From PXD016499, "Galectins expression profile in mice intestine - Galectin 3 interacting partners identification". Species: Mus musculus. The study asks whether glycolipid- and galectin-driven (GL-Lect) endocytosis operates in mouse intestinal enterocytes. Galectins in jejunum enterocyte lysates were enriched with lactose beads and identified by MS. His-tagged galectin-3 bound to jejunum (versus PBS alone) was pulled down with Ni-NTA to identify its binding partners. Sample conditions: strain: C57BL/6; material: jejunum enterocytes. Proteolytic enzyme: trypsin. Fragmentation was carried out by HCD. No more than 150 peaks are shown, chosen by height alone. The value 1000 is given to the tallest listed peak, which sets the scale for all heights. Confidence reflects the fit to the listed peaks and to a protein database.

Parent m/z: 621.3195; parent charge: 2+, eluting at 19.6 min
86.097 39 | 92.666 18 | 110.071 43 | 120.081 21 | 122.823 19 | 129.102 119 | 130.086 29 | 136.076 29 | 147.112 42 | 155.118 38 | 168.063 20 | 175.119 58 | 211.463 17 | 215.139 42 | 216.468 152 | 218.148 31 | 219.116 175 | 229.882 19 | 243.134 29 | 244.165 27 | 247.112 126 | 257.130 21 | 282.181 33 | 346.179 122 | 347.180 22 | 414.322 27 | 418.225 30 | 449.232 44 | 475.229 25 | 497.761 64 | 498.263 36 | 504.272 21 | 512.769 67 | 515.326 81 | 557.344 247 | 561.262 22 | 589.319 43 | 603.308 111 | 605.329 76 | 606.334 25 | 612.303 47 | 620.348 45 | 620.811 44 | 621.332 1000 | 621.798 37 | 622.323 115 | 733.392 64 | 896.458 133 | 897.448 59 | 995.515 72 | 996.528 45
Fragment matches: y1-H2O+ = 129.102, y1-NH3+ = 130.086, immonium Y = 136.076, y1+ = 147.112, a2+ = 219.116, b2+ = 247.112, b3-CH4SO+ = 282.181, b3+ = 346.179, b3+ M+1 = 347.180, p-CH4SO++ = 589.319, y6+ = 605.329, y6+ M+1 = 606.334, p-H2O++ = 612.303, y7+ = 733.392, y8+ = 896.458, y9+ = 995.515
Best match: M(+15.99)VVYQGGTSRK
Confidence: 99%
Mods: oxidation on M1 | Chemical formula: C52H88N16O17S | Theoretical neutral mass: 1240.6234 Da | Bonds covered: 5 of 10 | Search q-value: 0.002 | Protein: Villin-1 (Vil1, Q62468) | Location: 496-506 | Protein's organism: Mus musculus | Residues the ladder does not order: M1-V2, G6-R10